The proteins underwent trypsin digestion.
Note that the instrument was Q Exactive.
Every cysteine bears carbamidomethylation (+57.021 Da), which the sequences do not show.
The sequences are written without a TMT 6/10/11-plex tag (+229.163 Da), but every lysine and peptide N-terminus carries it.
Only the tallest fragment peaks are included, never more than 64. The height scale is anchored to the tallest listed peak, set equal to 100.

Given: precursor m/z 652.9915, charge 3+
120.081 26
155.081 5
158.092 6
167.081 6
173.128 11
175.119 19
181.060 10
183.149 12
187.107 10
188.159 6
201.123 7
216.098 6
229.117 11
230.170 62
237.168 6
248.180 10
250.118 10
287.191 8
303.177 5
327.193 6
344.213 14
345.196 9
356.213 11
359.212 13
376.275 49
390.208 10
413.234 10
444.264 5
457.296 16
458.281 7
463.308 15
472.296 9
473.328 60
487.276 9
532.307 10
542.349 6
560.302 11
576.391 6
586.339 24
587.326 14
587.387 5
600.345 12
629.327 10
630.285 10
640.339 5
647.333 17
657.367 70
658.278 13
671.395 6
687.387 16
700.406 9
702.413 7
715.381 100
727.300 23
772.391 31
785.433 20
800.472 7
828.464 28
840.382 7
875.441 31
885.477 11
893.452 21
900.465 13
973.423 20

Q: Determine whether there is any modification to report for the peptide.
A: Yes, it has phosphorylation on S2.

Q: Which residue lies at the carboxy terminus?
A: R (arginine).

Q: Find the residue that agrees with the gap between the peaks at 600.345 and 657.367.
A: The two peaks differ by 57.022; this matches glycine (G), residue mass 57.021.

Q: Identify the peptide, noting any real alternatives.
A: GS(ph)GFSLDVIDGPISQR [0.99]

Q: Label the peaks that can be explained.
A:
ion	m/z
y6	657.367
tag ion	230.170
b7-H3PO4	875.441
y7	772.391
imm. F	120.081
b5-H2O	727.300
b7	973.423
y1	175.119
b5-H3PO4	647.333
b4	658.278
y5	600.345
int SL-CO	173.128
y8	885.477
b4-H3PO4	560.302
b2-H3PO4	356.213
int LD	229.117
b3-H3PO4	413.234
a4	630.285
y3	390.208
b1	287.191
int SL	201.123
b6-H2O	840.382
y1-NH3	158.092
int SQ	216.098
y2	303.177
y6-NH3	640.339
int GP	155.081

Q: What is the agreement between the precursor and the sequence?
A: By calculation the m/z is 652.9925, which means an error of -1.5 ppm.